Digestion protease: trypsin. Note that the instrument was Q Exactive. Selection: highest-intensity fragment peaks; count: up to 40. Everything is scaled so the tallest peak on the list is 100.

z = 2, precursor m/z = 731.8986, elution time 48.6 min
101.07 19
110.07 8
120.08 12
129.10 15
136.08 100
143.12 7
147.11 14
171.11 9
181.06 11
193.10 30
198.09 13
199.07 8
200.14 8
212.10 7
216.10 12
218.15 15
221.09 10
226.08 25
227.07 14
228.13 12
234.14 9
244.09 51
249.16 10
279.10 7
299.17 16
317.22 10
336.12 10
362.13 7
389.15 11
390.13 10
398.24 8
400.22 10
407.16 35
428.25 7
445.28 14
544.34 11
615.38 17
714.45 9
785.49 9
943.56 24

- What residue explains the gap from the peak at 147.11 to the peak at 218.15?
  It works out to 71.04, which fits alanine (A) (residue mass 71.04).

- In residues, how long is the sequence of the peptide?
  The peptide is 14 residues long.

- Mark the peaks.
  147.11 y1
218.15 y2
317.22 y3
445.28 y4
544.34 y5
615.38 y6
714.45 y7
785.49 y8
943.56 y10
244.09 b2
407.16 b3
129.10 y1-18
200.14 y2-18
428.25 y4-17
226.08 b2-18
227.07 b2-17
389.15 b3-18
390.13 b3-17
101.07 a1
216.10 a2
143.12 internal LG-28
171.11 internal LG
228.13 internal VQ
279.10 internal DY
299.17 internal AVQ
398.24 internal VAVQ
136.08 Imm-Y

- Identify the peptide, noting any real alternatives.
  QDYLGTAVAVQVAK (very strong)

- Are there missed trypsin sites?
  There are none.

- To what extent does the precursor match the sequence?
  The calculated value is m/z 731.8986, and the resulting error is -0.1 ppm.

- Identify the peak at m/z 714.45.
  The peak at m/z 714.45 is the ion y7, which here means the last 7 residues (VAVQVAK), charge 1+.